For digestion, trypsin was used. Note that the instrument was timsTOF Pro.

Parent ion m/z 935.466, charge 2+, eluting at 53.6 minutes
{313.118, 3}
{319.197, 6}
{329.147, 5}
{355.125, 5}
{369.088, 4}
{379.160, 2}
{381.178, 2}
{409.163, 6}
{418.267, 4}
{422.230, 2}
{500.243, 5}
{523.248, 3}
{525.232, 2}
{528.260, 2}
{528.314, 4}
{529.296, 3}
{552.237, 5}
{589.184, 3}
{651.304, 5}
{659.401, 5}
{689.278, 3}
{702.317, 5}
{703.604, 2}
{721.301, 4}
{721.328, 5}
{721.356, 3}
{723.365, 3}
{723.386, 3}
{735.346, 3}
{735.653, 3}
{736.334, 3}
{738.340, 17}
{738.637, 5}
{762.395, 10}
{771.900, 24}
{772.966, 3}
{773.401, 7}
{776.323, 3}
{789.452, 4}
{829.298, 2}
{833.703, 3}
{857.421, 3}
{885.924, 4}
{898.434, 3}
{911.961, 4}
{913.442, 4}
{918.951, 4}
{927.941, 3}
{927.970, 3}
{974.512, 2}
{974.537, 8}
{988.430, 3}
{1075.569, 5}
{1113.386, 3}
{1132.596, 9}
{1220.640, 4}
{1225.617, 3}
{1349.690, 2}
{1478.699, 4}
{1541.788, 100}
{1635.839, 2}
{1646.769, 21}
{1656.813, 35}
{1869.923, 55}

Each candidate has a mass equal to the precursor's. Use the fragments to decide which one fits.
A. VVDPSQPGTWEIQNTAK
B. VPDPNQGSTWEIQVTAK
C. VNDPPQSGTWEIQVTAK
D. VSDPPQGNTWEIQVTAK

Answer: C (VNDPPQSGTWEIQVTAK).

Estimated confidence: almost certain, 99%
Fragment ions:
319.20  y3
329.15  b3
409.16  b4-17
418.27  y4
523.25  b5
528.31  y5-18
529.30  y5-17
651.30  b6
659.40  y6
721.33  b7-17
738.34  b7
762.40  y14-18^2
885.92  y16^2
974.54  y8
1075.57  y9
1132.60  y10
1541.79  y14
1656.81  y15
1869.92  p